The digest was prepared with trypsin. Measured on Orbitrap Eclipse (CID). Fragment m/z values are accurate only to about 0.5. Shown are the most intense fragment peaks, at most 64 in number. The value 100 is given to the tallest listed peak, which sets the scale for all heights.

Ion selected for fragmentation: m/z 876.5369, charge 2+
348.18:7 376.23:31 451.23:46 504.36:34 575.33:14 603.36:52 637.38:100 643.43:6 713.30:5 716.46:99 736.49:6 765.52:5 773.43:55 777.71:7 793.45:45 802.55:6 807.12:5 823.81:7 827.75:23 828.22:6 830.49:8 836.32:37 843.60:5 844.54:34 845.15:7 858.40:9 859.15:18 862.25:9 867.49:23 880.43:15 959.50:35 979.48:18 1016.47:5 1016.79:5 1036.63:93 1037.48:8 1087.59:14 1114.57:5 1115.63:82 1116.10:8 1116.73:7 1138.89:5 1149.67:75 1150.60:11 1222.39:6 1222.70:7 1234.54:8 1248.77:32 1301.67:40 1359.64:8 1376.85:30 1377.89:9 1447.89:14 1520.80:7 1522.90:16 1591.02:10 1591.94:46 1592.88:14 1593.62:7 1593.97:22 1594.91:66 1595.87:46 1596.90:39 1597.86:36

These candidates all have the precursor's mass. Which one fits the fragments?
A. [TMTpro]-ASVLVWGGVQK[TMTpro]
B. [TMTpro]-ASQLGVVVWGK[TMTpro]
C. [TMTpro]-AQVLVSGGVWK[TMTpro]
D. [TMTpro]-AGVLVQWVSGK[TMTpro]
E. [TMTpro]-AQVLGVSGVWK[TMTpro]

(E)

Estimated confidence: very strong
Peak labels: {"637.38": "y2", "716.46": "b4", "1036.63": "y7", "1115.63": "b9", "1149.67": "y8", "773.43": "b5", "603.36": "b3", "451.23": "y1", "793.45": "y4", "1301.67": "b10", "959.50": "b7", "504.36": "b2", "1248.77": "y9", "376.23": "b1", "1376.85": "y10", "867.49": "prec-H2O++", "979.48": "y6", "880.43": "y5", "575.33": "a3", "1087.59": "a9", "1150.60": "y8 13C", "1377.89": "y10 13C", "1037.48": "y7 13C", "348.18": "a1", "736.49": "y3", "1016.47": "b8"}